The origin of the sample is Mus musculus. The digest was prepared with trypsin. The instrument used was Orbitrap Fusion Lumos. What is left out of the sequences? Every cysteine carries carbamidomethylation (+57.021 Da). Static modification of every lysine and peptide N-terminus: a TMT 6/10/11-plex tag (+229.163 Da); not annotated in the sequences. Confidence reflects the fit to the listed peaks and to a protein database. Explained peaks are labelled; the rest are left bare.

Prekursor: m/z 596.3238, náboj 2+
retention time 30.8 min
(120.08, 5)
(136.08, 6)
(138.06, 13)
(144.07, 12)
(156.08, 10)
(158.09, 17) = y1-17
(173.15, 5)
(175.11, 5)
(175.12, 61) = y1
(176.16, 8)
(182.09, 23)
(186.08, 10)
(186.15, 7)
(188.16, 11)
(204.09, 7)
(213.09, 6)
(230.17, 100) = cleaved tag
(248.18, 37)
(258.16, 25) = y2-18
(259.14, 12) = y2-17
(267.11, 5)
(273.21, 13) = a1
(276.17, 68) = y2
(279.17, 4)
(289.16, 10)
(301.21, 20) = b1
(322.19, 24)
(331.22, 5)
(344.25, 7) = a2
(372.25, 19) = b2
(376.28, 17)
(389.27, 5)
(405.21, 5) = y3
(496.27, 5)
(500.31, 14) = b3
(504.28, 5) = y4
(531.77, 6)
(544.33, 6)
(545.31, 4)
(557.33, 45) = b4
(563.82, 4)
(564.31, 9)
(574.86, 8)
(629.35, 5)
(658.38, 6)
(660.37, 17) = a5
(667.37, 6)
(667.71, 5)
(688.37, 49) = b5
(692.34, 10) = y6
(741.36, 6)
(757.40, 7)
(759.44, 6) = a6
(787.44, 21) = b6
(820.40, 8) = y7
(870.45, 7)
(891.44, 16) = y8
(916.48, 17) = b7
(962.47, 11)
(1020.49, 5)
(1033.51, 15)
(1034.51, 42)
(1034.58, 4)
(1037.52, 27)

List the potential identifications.
AAQGMVETR (99%)